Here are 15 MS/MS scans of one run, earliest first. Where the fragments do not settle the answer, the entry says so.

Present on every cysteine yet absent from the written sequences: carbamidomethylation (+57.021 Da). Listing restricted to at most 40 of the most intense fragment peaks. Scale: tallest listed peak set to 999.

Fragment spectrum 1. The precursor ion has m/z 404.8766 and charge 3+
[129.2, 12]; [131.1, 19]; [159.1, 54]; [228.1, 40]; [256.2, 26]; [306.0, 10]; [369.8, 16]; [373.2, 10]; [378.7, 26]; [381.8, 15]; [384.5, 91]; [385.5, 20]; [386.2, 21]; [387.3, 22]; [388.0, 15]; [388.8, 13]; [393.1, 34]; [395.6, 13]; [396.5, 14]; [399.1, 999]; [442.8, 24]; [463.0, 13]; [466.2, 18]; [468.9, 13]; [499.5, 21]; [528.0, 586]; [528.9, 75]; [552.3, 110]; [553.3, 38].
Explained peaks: y4 = 528.0 | y4 iso1 = 528.9
Sequences that fit:
1. GTGLNNAGLMHK (probable, 85%)
Monoisotopic mass: 1211.6081 Da | Precursor mass error: -0.1 ppm | Explained intensity: 28% | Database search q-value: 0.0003 | Order not shown by the fragments: G1-G8, L9-K12

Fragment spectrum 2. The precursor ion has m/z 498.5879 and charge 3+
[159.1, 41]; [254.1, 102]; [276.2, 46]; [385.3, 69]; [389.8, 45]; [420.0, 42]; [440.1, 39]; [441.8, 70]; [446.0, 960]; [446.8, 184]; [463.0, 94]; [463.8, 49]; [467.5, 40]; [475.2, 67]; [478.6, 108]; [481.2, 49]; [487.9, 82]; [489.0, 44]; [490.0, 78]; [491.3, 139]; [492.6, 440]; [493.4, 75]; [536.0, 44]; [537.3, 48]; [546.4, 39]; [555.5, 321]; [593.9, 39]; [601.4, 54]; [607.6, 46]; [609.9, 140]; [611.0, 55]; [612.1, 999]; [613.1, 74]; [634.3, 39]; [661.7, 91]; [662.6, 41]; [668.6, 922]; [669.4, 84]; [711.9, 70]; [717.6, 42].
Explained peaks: y2 = 276.2 | y8^2 = 491.3 | y9^2 = 555.5 | y10^2 = 612.1 | y11^2 = 668.6 | y11^3 = 446.0 | y12^2 = 711.9 | b2 = 159.1 | b4 = 385.3 | b11^2 = 609.9 | b3-H2O = 254.1 | prec-H2O^3 = 492.6
Sequences that fit:
1. ASIIQKPDSYDEK (secure, 99%)
Monoisotopic mass: 1492.7409 Da | Precursor mass error: +0.6 ppm | Explained intensity: 71% | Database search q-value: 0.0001 | Order not shown by the fragments: K6-D11, E12-K13

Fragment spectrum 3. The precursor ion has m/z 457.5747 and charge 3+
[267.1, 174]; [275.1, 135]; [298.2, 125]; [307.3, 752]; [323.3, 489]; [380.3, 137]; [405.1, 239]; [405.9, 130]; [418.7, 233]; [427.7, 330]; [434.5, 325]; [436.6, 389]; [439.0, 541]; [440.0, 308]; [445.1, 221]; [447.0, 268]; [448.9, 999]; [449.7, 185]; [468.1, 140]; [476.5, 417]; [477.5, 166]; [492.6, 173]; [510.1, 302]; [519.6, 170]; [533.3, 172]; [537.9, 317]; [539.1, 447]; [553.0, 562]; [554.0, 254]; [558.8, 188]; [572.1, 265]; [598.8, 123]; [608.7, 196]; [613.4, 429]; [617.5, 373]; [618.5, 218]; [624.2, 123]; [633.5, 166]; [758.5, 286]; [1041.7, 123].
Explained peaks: y4 = 476.5 | y5 = 613.4 | y5^2 = 307.3 | y8^2 = 427.7 | y10^2 = 553.0 | y11^2 = 617.5 | b2 = 267.1 | b3 = 380.3 | b6^2 = 323.3 | b7 = 758.5 | b10^2 = 533.3 | b11^2 = 598.8 | b9-H2O^2 = 468.1 | y4 iso1 = 477.5
Sequences that fit:
1. HELHGALHGLMR (secure, 99%)
Monoisotopic mass: 1369.7037 Da | Precursor mass error: -1.1 ppm | Explained intensity: 39% | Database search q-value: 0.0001 | Order not shown by the fragments: G5-A6, G9-L10

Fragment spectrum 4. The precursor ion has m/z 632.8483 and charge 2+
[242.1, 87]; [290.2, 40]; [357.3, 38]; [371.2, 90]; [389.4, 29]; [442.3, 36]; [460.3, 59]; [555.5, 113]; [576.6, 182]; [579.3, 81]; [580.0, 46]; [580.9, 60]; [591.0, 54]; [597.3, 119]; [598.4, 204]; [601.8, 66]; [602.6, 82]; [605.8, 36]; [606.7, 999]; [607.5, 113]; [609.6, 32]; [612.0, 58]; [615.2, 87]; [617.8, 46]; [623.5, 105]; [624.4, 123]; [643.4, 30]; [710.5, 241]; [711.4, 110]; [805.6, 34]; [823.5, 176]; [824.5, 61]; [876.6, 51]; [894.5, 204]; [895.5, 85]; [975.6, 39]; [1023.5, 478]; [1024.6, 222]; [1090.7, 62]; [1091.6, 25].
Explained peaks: y2 = 290.2 | y3 = 389.4 | y4 = 460.3 | y5 = 623.5 | y6 = 710.5 | y7 = 823.5 | y8 = 894.5 | y9 = 1023.5 | y10^2 = 576.6 | b2 = 242.1 | b3 = 371.2 | b5 = 555.5 | b7 = 805.6 | b8 = 876.6 | b9 = 975.6 | b10 = 1090.7 | y6 iso1 = 711.4 | y7 iso1 = 824.5 | y8 iso1 = 895.5 | y9 iso1 = 1024.6 | b10 iso1 = 1091.6
Sequences that fit:
1. IKEALSYAVDR (secure, 99%)
Monoisotopic mass: 1263.6823 Da | Precursor mass error: -0.2 ppm | Explained intensity: 52% | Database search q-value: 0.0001 | Order not shown by the fragments: none

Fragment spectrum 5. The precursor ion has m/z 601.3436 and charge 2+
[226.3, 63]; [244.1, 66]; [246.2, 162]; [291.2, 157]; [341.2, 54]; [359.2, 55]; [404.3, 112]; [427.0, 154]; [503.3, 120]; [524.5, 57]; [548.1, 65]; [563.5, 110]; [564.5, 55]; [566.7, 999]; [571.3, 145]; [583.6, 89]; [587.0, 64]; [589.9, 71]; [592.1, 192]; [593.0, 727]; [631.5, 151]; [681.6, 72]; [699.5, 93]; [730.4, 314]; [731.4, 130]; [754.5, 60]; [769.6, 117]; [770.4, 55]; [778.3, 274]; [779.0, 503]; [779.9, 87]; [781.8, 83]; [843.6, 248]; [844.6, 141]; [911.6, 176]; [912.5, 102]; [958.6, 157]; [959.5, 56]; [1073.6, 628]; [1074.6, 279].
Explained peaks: y3 = 291.2 | y4 = 404.3 | y5 = 503.3 | y6 = 631.5 | y7 = 730.4 | y8 = 843.6 | y9 = 958.6 | y10 = 1073.6 | b2 = 244.1 | b3 = 359.2 | b5 = 571.3 | b6 = 699.5 | b8 = 911.6 | b2-H2O = 226.3 | b3-H2O = 341.2 | y7 iso1 = 731.4 | y8 iso1 = 844.6 | b8 iso1 = 912.5 | y9 iso1 = 959.5 | y10 iso1 = 1074.6
Sequences that fit:
1. KDDIVQVISGK (secure, 99%)
Monoisotopic mass: 1200.6714 Da | Precursor mass error: +1.0 ppm | Explained intensity: 45% | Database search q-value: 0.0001 | Order not shown by the fragments: S9-K11

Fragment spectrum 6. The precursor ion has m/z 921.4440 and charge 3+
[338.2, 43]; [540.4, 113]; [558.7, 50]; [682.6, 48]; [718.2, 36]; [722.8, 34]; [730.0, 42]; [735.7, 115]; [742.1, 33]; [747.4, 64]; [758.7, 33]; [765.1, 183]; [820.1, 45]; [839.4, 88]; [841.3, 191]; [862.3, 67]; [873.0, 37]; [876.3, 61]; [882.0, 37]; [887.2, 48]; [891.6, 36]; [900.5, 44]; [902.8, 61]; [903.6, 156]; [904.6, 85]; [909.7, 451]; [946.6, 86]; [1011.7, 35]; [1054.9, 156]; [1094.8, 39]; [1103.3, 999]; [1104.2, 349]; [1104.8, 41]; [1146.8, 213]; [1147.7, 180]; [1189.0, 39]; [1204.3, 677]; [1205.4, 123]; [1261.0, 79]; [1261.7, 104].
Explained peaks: y13^2 = 718.2 | y15^2 = 839.4 | y17^2 = 946.6 | y19^2 = 1054.9 | y20^2 = 1103.3 | y20^3 = 735.7 | y21^2 = 1146.8 | y21^3 = 765.1 | y22^2 = 1204.3 | y23^2 = 1261.0 | b3-H2O = 338.2 | b5-H2O = 540.4
Sequences that fit:
1. ELIDSPSETINEEIAEGDSTTDIKR (probable, 90%)
Monoisotopic mass: 2761.3141 Da | Precursor mass error: -1.4 ppm | Explained intensity: 52% | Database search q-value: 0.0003 | Order not shown by the fragments: E1-L2, S7-E8, T9-I10, N11-E12, E13-R25

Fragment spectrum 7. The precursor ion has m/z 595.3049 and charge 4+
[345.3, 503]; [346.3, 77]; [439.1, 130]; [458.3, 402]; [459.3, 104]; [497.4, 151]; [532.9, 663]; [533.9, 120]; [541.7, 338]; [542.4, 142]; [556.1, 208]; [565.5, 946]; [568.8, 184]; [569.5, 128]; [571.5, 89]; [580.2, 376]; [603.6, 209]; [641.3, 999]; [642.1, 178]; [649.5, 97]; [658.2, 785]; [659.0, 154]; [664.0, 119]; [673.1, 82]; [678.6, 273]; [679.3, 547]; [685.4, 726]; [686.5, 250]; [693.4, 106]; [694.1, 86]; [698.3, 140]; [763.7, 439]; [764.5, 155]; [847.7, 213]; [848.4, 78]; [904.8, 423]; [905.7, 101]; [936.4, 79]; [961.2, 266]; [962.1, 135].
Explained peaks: y3 = 345.3 | y4 = 458.3 | y5 = 571.5 | y6 = 685.4 | y12^2 = 658.2 | y12^3 = 439.1 | y13^2 = 693.4 | b8^2 = 497.4 | b9^2 = 532.9 | b13^2 = 763.7 | b14^3 = 541.7 | b15^2 = 847.7 | b15^3 = 565.5 | b16^2 = 904.8 | b16^3 = 603.6 | b17^2 = 961.2 | b17^3 = 641.3 | y4 iso1 = 459.3 | y6 iso1 = 686.5
Sequences that fit:
1. KMEDCSELAPLHNPANLIGIR (probable, 90%)
Monoisotopic mass: 2377.1882 Da | Precursor mass error: +0.9 ppm | Explained intensity: 69% | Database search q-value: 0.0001 | Order not shown by the fragments: K1-L8, P10-N13, G19-R21

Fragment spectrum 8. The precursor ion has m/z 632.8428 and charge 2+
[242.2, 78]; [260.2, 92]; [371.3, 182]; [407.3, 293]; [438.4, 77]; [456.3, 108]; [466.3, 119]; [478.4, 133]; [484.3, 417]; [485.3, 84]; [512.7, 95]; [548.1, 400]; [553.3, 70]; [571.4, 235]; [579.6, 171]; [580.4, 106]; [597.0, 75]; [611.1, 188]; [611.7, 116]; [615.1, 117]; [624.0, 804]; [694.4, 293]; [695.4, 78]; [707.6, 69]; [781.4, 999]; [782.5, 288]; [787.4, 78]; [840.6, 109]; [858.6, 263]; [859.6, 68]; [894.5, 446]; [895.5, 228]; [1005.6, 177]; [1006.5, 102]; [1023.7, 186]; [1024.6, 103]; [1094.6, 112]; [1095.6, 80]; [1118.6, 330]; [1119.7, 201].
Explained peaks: y2 = 260.2 | y3 = 407.3 | y4 = 478.4 | y5 = 579.6 | y6 = 694.4 | y7 = 781.4 | y8 = 894.5 | y9 = 1023.7 | y10 = 1094.6 | y10^2 = 548.1 | b4 = 371.3 | b5 = 484.3 | b6 = 571.4 | b8 = 787.4 | b9 = 858.6 | b10 = 1005.6 | b11 = 1118.6 | b5-H2O = 466.3 | b6-H2O = 553.3 | b9-H2O = 840.6 | a5 = 456.3 | prec-H2O^2 = 624.0 | b5 iso1 = 485.3 | y6 iso1 = 695.4 | y7 iso1 = 782.5 | b9 iso1 = 859.6 | y8 iso1 = 895.5 | b10 iso1 = 1006.5 | y9 iso1 = 1024.6 | y10 iso1 = 1095.6 | b11 iso1 = 1119.7
Sequences that fit:
1. GLAELSDTAFIK (secure, 99%)
Monoisotopic mass: 1263.6711 Da | Precursor mass error: -0.0 ppm | Explained intensity: 89% | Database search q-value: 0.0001 | Order not shown by the fragments: G1-L2

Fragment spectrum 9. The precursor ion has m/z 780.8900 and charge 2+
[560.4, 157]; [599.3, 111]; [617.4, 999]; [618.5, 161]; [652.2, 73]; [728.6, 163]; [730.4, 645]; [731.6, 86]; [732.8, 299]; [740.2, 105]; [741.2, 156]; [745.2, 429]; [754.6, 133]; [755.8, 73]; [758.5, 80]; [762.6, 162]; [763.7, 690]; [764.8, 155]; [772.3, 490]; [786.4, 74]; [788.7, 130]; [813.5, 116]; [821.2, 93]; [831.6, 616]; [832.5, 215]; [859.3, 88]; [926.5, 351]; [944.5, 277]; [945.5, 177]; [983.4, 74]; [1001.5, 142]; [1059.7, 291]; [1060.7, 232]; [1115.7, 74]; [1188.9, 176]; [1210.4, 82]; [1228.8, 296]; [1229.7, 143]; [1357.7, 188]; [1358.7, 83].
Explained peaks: y5 = 560.4 | y6 = 617.4 | y8 = 831.6 | y10 = 1059.7 | b10 = 1001.5 | b11 = 1115.7 | b12 = 1228.8 | b13 = 1357.7 | b6-H2O = 599.3 | b9-H2O = 926.5 | y7 or b7 = 730.4 | b9 or y9 = 944.5 | prec-H2O^2 = 772.3 | y6 iso1 = 618.5 | y8 iso1 = 832.5 | y10 iso1 = 1060.7 | b12 iso1 = 1229.7 | b13 iso1 = 1358.7
Sequences that fit:
1. SGDLEDLTLGNIEGK (secure, 99%)
Monoisotopic mass: 1559.7679 Da | Precursor mass error: -1.6 ppm | Explained intensity: 60% | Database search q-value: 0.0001 | Order not shown by the fragments: S1-E5, D6-L7, T8-L9, G14-K15

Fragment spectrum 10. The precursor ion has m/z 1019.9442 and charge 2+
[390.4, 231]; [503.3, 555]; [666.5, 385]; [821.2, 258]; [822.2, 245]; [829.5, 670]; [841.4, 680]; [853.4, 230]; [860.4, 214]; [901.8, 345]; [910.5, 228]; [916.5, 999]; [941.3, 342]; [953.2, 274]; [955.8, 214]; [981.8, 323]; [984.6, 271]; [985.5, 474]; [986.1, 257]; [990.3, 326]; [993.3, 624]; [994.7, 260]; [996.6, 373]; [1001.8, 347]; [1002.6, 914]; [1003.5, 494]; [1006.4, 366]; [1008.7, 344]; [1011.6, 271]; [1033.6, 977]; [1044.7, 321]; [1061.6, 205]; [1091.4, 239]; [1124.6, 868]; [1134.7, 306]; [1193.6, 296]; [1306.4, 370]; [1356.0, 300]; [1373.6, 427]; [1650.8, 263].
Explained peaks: y3 = 390.4 | y4 = 503.3 | y5 = 666.5 | y6 = 829.5 | y8 = 1033.6 | y9 = 1134.7 | b8 = 1006.4 | b11 = 1373.6 | b10-NH3 = 1193.6
Sequences that fit:
1. GYYYDNETGFYYLQSR (probable, 90%)
Monoisotopic mass: 2037.8745 Da | Precursor mass error: -0.3 ppm | Explained intensity: 26% | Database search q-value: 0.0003 | Order not shown by the fragments: G1-E7, G9-F10, Q14-R16

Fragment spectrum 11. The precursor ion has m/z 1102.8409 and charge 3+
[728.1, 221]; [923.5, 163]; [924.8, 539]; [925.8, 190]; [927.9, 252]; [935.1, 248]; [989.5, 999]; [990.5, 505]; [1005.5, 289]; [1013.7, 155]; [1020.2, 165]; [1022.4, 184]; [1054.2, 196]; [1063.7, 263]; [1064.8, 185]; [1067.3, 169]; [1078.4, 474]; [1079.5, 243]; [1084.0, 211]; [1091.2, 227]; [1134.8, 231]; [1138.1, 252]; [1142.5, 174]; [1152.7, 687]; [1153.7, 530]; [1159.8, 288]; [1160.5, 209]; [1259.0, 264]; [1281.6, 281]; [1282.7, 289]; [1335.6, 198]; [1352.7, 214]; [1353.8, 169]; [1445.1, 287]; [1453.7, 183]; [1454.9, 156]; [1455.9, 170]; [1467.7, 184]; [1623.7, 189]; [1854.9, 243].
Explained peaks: y9 = 989.5 | y10 = 1152.7 | y11 = 1281.6 | y12 = 1352.7 | y13 = 1453.7 | y15 = 1623.7 | b17^2 = 927.9 | b19^2 = 1013.7 | b20^2 = 1078.4 | b21^2 = 1159.8 | y12-NH3 or y25-H2O^2 = 1335.6 | y9 iso1 = 990.5 | y10 iso1 = 1153.7 | y12 iso1 = 1353.8
Sequences that fit:
1. YIVENEGLDGEAM[Oxidation]M[Oxidation]VGITAEYPVSLSDDTR (uncertain, 60%)

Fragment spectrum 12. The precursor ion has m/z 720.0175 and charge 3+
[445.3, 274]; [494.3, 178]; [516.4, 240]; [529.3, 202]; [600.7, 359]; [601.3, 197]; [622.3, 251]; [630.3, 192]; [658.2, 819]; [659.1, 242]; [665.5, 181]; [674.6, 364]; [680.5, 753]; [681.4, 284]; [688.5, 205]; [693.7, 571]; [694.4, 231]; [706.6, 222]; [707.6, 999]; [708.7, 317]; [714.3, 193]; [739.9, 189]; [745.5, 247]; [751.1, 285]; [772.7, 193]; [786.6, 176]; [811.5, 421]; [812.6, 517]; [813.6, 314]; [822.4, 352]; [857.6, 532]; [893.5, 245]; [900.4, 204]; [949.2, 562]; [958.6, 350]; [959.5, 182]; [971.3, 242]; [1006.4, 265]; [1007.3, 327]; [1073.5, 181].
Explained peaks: y4 = 494.3 | y6 = 680.5 | y7 = 811.5 | y8 = 958.6 | y9 = 1073.5 | y13^2 = 751.1 | b5 = 529.3 | b8 = 900.4 | b11^2 = 600.7 | b12^2 = 674.6 | b13^2 = 739.9 | b17^2 = 971.3 | b18^2 = 1006.4 | b12-H2O^2 = 665.5 | y11^2 or a6 = 630.3 | prec-H2O^3 = 714.3 | y6 iso1 = 681.4 | y8 iso1 = 959.5
Sequences that fit:
1. DKTLAELEGQDFMGEYLAK (secure, 99%)
Monoisotopic mass: 2157.0300 Da | Precursor mass error: +0.3 ppm | Explained intensity: 38% | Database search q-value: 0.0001 | Order not shown by the fragments: D1-A5, L7-E8, G9-Q10, G14-E15, Y16-L17

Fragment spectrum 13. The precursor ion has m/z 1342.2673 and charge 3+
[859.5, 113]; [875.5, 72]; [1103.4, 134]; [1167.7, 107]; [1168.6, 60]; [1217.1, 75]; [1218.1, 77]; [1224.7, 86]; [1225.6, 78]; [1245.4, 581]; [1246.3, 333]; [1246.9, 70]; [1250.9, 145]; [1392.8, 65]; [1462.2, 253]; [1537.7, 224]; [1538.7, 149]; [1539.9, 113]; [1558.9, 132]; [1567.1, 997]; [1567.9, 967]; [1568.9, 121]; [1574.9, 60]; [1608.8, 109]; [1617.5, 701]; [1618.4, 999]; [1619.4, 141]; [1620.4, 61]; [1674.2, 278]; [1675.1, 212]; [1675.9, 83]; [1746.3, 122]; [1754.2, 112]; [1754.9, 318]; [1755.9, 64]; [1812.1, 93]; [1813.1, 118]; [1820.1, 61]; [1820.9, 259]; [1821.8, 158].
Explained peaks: y8 = 859.5 | y11 = 1224.7 | y20^2 = 1167.7 | y21^2 = 1217.1 | y27^2 = 1567.1 | y28^2 = 1617.5 | y29^2 = 1674.2 | y30^2 = 1754.2 | b15 = 1820.9 | b7-H2O = 875.5 | b30-H2O^2 = 1754.9 | y19^2 or b9 = 1103.4 | y11 iso1 = 1225.6 | b15 iso1 = 1821.8
Sequences that fit:
1. EFNQCITPLTQEMVESYHEDDAYTTYTSTALPNR (probable, 90%)
Monoisotopic mass: 4023.7779 Da | Precursor mass error: +0.5 ppm | Explained intensity: 39% | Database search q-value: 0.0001 | Order not shown by the fragments: E1-Q4, P8-M13, S16-Y23, T24-Y26, T27-R34

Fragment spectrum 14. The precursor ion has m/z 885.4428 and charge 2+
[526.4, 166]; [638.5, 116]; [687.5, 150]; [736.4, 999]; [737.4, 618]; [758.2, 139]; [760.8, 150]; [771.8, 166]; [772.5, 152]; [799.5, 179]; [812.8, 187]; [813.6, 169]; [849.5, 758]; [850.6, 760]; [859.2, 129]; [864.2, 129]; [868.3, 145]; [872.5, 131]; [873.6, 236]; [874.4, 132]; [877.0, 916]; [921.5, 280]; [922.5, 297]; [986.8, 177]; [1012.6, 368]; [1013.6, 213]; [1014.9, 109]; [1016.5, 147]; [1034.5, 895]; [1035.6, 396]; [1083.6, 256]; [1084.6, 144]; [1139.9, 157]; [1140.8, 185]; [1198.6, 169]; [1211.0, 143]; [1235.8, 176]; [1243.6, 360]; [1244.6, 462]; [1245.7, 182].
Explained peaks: y4 = 526.4 | y6 = 736.4 | y7 = 849.5 | y8 = 1012.6 | y9 = 1083.6 | y10 = 1243.6 | b7 = 687.5 | b9 = 921.5 | b10 = 1034.5 | b12 = 1244.6 | b10-H2O = 1016.5 | y6 iso1 = 737.4 | y8 iso1 = 1013.6 | b10 iso1 = 1035.6 | y9 iso1 = 1084.6 | b12 iso1 = 1245.7
Sequences that fit:
1. GAVEGLCAYLPLSYEK (probable, 90%)
Monoisotopic mass: 1768.8706 Da | Precursor mass error: +0.3 ppm | Explained intensity: 55% | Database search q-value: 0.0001 | Order not shown by the fragments: G1-L6, P11-L12, S13-K16

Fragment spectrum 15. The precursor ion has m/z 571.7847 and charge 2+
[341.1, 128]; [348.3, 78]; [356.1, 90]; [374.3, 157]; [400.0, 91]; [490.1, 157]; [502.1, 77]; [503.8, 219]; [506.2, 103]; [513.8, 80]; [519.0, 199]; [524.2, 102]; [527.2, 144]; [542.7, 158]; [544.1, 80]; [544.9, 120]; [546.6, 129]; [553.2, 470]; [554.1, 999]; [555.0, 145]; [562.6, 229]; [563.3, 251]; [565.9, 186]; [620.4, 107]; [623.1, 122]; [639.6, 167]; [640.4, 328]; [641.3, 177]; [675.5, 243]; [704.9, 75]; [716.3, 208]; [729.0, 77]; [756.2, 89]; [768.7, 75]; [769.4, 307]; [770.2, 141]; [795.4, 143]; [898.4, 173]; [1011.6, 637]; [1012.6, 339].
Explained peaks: y3 = 374.3 | y6 = 795.4 | b3 = 348.3 | b5 = 640.4 | b6 = 769.4 | b7 = 898.4 | b8 = 1011.6 | b5 iso1 = 641.3 | b6 iso1 = 770.2 | b8 iso1 = 1012.6
Sequences that fit:
1. SFIYEEEIL (secure, 99%)
Monoisotopic mass: 1141.5543 Da | Precursor mass error: +0.5 ppm | Explained intensity: 32% | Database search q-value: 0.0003 | Order not shown by the fragments: S1-I3, Y4-E5

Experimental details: The sample originates from Eubacterium limosum. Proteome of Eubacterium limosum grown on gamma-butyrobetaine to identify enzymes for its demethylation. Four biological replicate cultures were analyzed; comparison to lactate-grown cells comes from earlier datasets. Sample conditions: strain: ATCC 8486; genome: CP019962.1; material: cells; treatment: gamma-butyrobetaine as growth substrate; dose: 50 mM; medium: defined anaerobic low salt medium. Proteins were subjected to digestion with trypsin. Spectra were acquired on Orbitrap Fusion. Fragment m/z values are accurate only to about 0.5.